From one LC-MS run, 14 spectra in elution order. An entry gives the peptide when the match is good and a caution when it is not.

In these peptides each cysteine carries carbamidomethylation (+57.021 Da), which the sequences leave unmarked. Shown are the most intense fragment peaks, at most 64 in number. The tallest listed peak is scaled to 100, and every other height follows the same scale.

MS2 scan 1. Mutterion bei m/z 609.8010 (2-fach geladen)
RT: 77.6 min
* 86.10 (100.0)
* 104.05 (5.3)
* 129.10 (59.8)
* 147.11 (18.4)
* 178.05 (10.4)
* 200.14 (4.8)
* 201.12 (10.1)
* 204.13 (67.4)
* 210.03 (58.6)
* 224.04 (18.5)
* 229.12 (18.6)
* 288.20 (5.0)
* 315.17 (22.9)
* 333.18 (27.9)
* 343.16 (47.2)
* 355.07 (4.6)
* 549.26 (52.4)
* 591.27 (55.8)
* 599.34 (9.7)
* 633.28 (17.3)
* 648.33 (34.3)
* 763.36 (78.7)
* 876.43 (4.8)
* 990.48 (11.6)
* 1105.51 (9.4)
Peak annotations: y5 at 549.26, y6 +V at 648.33, y7 +D at 763.36, y8 +L at 876.43, y9 +N at 990.48, y10 +D at 1105.51, b2 +ID at 229.12, b3 +N at 343.16, a2 at 201.12, a3 at 315.17, imm(L/I) at 86.10
Matches:
1) IDNLDVSSQ(+0.98)AR (prob. 0.95)
Order taken from the database: S7-R11

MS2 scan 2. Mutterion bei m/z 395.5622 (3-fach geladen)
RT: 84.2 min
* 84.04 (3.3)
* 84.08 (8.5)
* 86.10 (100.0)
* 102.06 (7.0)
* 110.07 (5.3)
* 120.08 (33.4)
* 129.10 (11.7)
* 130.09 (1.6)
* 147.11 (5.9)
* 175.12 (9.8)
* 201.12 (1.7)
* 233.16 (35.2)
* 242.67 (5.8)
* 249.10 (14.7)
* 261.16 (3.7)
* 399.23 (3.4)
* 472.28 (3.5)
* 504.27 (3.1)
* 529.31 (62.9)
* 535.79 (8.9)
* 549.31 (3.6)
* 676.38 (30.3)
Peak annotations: y1 +K at 147.11, y4 +DLE at 504.27, y9^2+ at 535.79, b3 +LER at 399.23, y1-H2O at 129.10, y1-NH3 at 130.09, imm(E-H2O) at 84.04, imm(K-NH3) at 84.08, imm(L/I) at 86.10, imm(E) at 102.06
Matches:
1) LERIPADLEK at M+1 (prob. 0.90)
Order taken from the database: E2-R3, I4-A6, D7-E9

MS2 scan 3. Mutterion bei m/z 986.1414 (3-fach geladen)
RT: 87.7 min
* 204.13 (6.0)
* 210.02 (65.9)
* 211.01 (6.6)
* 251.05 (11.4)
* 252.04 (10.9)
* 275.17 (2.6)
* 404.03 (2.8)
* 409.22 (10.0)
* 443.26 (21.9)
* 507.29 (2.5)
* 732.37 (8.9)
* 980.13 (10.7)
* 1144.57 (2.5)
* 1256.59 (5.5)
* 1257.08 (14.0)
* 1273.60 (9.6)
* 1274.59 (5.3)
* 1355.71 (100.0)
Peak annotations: y2 +GK at 204.13, y3 +A at 275.17, y5 +PA at 443.26, y8 +SMA at 732.37, y25^2+ at 1273.60, b4 at 409.22, b11 at 1144.57, b24^2+ at 1256.59, b24^2+ 13C at 1257.08
Matches:
1) ALSHPHSVDSLPTSANQEDHVSMAPAAGK at M+2 (prob. 0.60)

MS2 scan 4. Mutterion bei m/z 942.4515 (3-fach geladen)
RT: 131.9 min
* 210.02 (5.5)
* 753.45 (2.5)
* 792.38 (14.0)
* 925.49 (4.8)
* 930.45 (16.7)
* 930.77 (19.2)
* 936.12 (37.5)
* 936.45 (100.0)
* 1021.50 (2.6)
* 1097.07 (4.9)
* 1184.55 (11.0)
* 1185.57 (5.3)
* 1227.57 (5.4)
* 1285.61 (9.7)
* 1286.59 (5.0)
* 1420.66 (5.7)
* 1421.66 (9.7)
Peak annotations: y6 at 792.38, y8 +TQ at 1021.50, y9 +Y at 1184.55, y10 +T at 1285.61, y21^2+ at 1227.57, parent-H2O^3+ at 936.12, parent-NH3^3+ at 936.45
Matches:
1) QNKSENLSATELSHTYTQPEDYIR at M+1 (prob. 0.60)

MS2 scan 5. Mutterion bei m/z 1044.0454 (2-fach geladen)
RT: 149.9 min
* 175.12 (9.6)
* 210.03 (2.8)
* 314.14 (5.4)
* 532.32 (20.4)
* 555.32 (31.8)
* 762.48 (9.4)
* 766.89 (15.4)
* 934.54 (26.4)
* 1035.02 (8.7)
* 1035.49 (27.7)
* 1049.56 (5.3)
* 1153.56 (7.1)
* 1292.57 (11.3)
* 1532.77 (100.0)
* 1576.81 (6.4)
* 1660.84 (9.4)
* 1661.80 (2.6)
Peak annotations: y1 +R at 175.12, y6 at 762.48, y8 +GD at 934.54, y9 +N(+0.98) at 1049.56, y16 at 1532.77, y16^2+ at 766.89, y18 +GA at 1660.84, b6 at 555.32, b14 at 1153.56, int. GQGA at 314.14
Matches:
1) LKGQGAPGSGGGAN(+0.98)GDLFLTIR (prob. 0.90)
Order taken from the database: L1-Q4, G5-A6, P7-A13, G15-D16, L17-I21

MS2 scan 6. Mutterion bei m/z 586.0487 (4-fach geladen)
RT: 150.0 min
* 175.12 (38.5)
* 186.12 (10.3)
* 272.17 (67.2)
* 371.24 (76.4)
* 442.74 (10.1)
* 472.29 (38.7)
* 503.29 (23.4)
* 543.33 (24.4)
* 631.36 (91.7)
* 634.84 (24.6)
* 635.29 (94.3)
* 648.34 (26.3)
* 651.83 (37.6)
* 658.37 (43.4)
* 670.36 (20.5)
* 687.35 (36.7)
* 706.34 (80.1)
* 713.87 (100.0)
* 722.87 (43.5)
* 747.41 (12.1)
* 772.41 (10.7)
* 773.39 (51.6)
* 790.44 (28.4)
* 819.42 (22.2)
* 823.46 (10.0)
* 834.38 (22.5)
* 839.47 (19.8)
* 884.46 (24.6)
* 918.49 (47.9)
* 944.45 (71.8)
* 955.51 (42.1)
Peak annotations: y1 +R at 175.12, y2 +P at 272.17, y5 +QTF at 648.34, y6 +V at 747.41, y7 +H at 884.46, y7^2+ at 442.74, y8 +A at 955.51, y11^2+ +VDV at 634.84, y12^2+ +A at 670.36, y13^2+ +S at 713.87, b12-NH3^2+ at 635.29
Matches:
1) ATTDKNPWSAVDVAHVQTFPR at M+1 (prob. 0.90)
Order taken from the database: A1-W8, V11-V13, Q17-F19

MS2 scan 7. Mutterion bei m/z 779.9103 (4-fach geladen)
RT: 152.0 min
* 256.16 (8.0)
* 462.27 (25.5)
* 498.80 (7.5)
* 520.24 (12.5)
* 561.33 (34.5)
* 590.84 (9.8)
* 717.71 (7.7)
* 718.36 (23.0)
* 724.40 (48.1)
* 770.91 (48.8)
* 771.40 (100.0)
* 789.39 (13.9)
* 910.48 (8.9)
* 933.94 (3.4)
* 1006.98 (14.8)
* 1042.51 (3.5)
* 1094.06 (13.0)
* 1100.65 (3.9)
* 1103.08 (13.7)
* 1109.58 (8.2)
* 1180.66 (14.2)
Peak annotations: y4 at 462.27, y5 +V at 561.33, y6 +Y at 724.40, y7 +W at 910.48, b21^2+ at 1103.08, b21-H2O^2+ at 1094.06
Matches:
1) ALLKKEEGDEVVVHTPTGEATWYVSSIR at M+2 (prob. 0.60)

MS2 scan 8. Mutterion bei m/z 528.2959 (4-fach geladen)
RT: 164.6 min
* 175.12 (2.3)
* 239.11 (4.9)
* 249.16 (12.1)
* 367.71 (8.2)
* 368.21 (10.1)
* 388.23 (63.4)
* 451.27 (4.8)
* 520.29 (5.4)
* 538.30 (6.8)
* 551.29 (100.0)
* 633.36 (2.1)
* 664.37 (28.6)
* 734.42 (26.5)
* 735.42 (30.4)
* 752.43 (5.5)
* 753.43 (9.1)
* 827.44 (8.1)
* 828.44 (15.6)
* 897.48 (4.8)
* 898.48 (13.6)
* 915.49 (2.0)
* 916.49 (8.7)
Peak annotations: b2 +HT at 239.11, b4 +VI at 451.27, b5 +S at 538.30, b7 +LT at 752.43, b8 +Y at 915.49, b5-H2O at 520.29, b6-H2O at 633.36, b7-H2O at 734.42, b7-H2O^2+ at 367.71, b8-H2O at 897.48, b7-H2O^2+ 13C at 368.21, b7-H2O 13C at 735.42, b7 13C at 753.43, b8-H2O 13C at 898.48, b8 13C at 916.49
Matches:
1) HTVISLTYIYGVGRTTAQK at M+2 (prob. 0.90)
Order taken from the database: H1-T2, V3-I4, L6-T7, I9-K19

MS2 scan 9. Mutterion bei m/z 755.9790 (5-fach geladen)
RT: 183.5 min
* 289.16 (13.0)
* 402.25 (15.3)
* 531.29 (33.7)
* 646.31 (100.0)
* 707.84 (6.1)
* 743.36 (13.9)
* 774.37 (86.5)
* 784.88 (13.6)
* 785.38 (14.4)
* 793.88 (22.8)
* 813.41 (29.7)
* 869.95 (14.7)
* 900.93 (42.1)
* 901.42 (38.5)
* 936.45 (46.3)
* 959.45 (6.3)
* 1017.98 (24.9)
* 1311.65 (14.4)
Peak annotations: y2 +NR at 289.16, y3 +I at 402.25, y4 +E at 531.29, y5 +D at 646.31, y6 +Q at 774.37, y8 +GQ at 959.45, y12 at 1311.65, y15^2+ +ADK at 813.41, y16^2+ +L at 869.95, b13^2+ at 707.84, b14^2+ +A at 743.36, b15^2+ +T at 793.88, b17^2+ +VD at 900.93, b18^2+ +A at 936.45, b19^2+ +Y at 1017.98, b15-H2O^2+ at 784.88, b15-NH3^2+ at 785.38
Matches:
1) LKDSDQGKADNLEATVDAYLADKPLAAGQQDEINR at M+3 (prob. 0.90)
Order taken from the database: L1-E13, V16-D17, A21-K23, P24-A27, G28-Q29, N34-R35

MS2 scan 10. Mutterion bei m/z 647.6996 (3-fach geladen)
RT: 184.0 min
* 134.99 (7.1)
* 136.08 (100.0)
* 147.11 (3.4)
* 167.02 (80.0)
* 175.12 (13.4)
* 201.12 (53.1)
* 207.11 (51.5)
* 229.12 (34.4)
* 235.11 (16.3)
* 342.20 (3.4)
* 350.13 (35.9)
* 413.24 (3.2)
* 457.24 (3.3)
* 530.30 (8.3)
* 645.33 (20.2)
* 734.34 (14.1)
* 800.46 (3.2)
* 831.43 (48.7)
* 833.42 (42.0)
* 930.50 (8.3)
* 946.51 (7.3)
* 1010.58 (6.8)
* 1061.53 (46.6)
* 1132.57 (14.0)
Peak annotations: y1 +R at 175.12, y4 +NIQ at 530.30, y5 +D at 645.33, y7 +SV at 831.43, y8 +V at 930.50, b2 +DL at 229.12, b3 +L at 342.20, b4 +A at 413.24, b9 at 1010.58, y8-NH3^2+ at 457.24, a2 at 201.12
Matches:
1) DLLALQDKLVSVDNIQR at M+1 (prob. 0.99)
Order taken from the database: D1-L2, L5-L9, S11-V12, N14-Q16

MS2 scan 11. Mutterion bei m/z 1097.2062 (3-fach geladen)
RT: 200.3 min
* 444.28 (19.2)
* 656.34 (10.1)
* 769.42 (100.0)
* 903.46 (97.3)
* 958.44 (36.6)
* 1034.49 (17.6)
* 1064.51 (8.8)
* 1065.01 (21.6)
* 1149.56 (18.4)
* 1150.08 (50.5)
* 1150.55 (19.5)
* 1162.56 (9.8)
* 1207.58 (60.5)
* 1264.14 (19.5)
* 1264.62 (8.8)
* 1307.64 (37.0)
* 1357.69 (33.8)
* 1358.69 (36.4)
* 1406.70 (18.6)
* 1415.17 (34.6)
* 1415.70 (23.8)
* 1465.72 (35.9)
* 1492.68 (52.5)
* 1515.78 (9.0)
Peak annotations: y8 at 903.46, y9 +M at 1034.49, y11 +GA at 1162.56, y15 at 1492.68, b6 at 656.34, b7 +I at 769.42, b12 at 1357.69, b12 13C at 1358.69
Matches:
1) LARGEEIPCFALTGPLAGSDAGAMPDTGIICK at M+1 (prob. 0.90)
Order taken from the database: L1-E6, P8-L12, T13-A17, G18-A21, G22-A23, P25-K32

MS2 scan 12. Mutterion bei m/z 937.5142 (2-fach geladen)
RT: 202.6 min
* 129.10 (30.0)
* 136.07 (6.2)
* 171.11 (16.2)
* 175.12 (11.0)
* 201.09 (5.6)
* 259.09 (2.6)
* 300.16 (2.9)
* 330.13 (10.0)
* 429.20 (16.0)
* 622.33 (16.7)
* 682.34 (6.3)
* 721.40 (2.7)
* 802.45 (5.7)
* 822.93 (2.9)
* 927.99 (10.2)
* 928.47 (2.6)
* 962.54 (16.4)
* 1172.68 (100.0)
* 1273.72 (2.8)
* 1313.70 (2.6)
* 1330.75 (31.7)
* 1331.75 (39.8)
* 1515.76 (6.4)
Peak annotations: y1 +R at 175.12, y5 at 622.33, y6 +V at 721.40, y9 +GAL at 962.54, y11 +PL at 1172.68, y12 +T at 1273.72, y13 +G at 1330.75, b2 +VA at 171.11, b3 +E at 300.16, b4 +E at 429.20, b7-H2O at 682.34, int. AE at 201.09, int. EE at 259.09, int. AEE at 330.13, imm(Y) at 136.07, y13 13C at 1331.75
Matches:
1) VAEELGTPLGALVGYQVR at M+2 (prob. 0.45)
2) VAEEIGTPLGALVGYQVR at M+2 (prob. 0.45)
Leucine and isoleucine cannot be told apart here.

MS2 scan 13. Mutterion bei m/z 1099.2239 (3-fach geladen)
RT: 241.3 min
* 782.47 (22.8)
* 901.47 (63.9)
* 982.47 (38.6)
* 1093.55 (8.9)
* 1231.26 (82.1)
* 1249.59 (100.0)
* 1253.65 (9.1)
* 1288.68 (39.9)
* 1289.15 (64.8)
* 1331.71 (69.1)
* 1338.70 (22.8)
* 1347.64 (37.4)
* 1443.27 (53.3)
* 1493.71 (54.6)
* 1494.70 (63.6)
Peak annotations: y10 at 1249.59, y12 +PF at 1493.71, y17^2+ at 982.47, b7 at 782.47, b11 at 1331.71, b16^2+ at 901.47, y12 13C at 1494.70
Matches:
1) RLTQIGLKEEYPGTTNPFPWMSEIMDLK at M+1 (prob. 0.60)

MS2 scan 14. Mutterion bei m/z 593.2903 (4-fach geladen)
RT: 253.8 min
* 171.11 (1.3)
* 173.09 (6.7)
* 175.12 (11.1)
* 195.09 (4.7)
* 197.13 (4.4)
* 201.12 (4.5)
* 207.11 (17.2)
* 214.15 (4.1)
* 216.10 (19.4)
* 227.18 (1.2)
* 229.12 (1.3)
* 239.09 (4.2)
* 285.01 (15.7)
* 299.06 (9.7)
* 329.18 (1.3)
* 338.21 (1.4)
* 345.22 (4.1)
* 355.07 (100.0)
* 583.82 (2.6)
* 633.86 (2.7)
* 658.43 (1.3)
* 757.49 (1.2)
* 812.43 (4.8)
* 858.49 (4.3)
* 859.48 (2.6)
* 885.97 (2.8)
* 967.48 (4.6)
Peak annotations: y1 +R at 175.12, y5 at 658.43, y6 +V at 757.49, y10^2+ at 633.86, y13^2+ +DQ(+0.98)L at 812.43, y14^2+ +F at 885.97, y15^2+ +Y at 967.48, a2 at 207.11
Matches:
1) YASDYFDQ(+0.98)LHDWAVELIKR (prob. 0.85)
Order taken from the database: Y1-D4, D7-L9, H10-A13, E15-K18

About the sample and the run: The sample is from Pseudomonas putida KT2440. Experimental condition: strain: PaW85 (KT2440 isogenic); material: whole cells; genotype: truA deletion; medium: M9 glucose + casamino acids; time: mid-log phase. The proteins were cleaved with trypsin. Spectra from LTQ Orbitrap XL.